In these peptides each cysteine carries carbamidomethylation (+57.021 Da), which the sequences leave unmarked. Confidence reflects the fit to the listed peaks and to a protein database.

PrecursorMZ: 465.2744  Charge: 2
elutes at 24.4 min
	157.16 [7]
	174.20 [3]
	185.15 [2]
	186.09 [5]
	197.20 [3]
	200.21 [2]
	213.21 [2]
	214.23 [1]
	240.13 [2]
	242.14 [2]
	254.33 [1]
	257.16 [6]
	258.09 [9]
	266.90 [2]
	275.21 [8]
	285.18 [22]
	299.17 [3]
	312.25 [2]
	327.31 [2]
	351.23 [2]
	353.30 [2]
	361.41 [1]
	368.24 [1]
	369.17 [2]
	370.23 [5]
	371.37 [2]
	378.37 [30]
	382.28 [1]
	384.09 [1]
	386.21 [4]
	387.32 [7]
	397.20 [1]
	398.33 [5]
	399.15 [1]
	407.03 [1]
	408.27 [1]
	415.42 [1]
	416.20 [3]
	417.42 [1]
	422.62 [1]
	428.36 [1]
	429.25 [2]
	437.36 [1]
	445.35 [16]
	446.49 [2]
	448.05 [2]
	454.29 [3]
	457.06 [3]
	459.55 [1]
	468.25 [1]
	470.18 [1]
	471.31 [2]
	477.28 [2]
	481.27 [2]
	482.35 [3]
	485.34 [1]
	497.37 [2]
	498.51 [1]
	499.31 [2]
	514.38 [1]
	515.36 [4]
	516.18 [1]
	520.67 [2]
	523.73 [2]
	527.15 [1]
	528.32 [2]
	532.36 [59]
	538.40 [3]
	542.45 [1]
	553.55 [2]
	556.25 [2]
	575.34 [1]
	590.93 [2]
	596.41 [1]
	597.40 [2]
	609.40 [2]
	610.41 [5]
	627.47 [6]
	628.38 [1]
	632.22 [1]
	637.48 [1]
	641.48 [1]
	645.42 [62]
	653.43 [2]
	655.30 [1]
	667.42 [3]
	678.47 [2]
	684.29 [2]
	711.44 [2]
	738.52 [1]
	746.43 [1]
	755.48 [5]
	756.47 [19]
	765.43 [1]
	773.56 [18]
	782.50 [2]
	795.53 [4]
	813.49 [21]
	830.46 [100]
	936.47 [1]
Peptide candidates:
#1 VGQLSGIQK - 99%
Mods: none
Precursor error: +0.1 ppm
Explained intensity: 68%
Bonds covered: 6 of 8
Observed mass: 928.534 Da
Order taken from the database: G6-I7, Q8-K9
Fragment ions:
y2: 275.21
y4: 445.35
y5: 532.36
y6: 645.42
y7: 773.56
y7 2+: 387.32
y8: 830.46
b2: 157.16
b3: 285.18
b4: 398.33
y5-NH3: 515.36
y7-NH3: 756.47
y7-H2O 2+: 378.37
y8-NH3: 813.49
b4 iso1: 399.15
y4 iso1: 446.49
y5-NH3 iso1: 516.18

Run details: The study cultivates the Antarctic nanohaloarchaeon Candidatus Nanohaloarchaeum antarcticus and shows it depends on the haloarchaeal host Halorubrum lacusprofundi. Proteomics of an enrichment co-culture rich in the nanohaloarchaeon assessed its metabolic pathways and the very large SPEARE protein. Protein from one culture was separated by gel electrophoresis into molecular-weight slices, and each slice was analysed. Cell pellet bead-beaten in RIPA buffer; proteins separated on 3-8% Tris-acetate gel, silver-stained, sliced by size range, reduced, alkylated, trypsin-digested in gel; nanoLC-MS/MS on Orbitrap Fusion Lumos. Conditions of this sample: run type: fraction series; organism: Candidatus Nanohaloarchaeum antarcticus with Halorubrum lacusprofundi (enrichment co-culture); material: cells (whole cell protein extract); extract: SDS-PAGE gel slice, in-gel trypsin digest; fraction: gel slice 52-95 kDa. Protease used: trypsin. For these measurements the instrument was Orbitrap Fusion Lumos. Low-resolution MS/MS; allow 0.5 m/z on fragment masses.